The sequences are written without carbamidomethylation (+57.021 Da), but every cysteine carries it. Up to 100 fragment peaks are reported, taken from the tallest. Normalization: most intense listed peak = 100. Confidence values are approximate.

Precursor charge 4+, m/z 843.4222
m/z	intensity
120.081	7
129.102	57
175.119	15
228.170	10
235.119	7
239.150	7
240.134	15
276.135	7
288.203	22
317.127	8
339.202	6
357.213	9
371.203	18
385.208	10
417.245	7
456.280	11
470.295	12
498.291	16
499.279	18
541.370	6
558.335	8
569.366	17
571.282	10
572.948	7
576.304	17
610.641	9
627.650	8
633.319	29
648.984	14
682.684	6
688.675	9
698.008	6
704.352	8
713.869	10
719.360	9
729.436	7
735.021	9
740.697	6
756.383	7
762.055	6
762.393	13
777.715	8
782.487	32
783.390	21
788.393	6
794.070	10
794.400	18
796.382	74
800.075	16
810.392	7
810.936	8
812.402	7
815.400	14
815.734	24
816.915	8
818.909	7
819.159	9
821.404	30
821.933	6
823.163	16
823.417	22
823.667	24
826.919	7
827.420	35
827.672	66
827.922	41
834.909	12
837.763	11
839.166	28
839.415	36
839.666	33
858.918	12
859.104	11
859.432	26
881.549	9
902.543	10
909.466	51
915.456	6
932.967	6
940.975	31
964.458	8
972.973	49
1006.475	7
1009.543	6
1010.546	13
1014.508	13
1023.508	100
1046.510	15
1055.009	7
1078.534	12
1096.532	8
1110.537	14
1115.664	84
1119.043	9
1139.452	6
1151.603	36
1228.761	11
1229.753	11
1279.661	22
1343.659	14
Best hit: RVDAENRLQTM[Oxidation]KEELDFQKNIYSEELR
Confidence: firm
Explained intensity: 55% | Protein: Prelamin-A/C (LMNA, P02545) | Location: 190-216 | Protein's organism: Homo sapiens | Precursor neutral mass: 3369.660 Da | Order not fixed by the main ion series: R1-D3, A4-E5, N6-E13, S23-E24
Marked peaks: 1023.51 y8; 796.38 y6; 827.67 precursor-CH4SO^4+ isotope; 909.47 y7; 972.97 b16^2+; 827.92 y13^2+; 839.42 precursor-NH3^4+ isotope; 1151.60 y9; 827.42 precursor-CH4SO^4+; 839.67 precursor-NH3^4+ 2nd isotope; 821.40 b20^3+; 633.32 y5; 839.17 precursor-NH3^4+; 859.43 b21^3+ isotope; 1279.66 y10; 288.20 y2; 823.42 b7-H2O; 783.39 b19^3+; 371.20 b3; 794.40 b13^2+; 576.30 y9^2+; 1046.51 b17^2+; 175.12 y1; 648.98 b16^3+; 1110.54 b18^2+; 858.92 b14^2+; 859.10 b21^3+; 713.87 y11^2+; 571.28 b5; 610.64 b15^3+; 964.46 b16-NH3^2+; 417.25 y3; 572.95 b14^3+; 1006.48 y8-NH3; 239.15 b2-NH3; 276.14 M[Oxidation]K internal; 120.08 b2-NH3^2+; 740.70 b18^3+; 915.46 b15^2+; 698.01 b17^3+

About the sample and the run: Taxonomy: Homo sapiens. Experimental condition: clinical group: histologically normal; time: fetal; material: testis; extract: basic reversed-phase peptide fractionation; method: basic reversed-phase fractionation, LTQ Orbitrap Elite; fraction: 02. Cleaved with trypsin. Fragmented by HCD.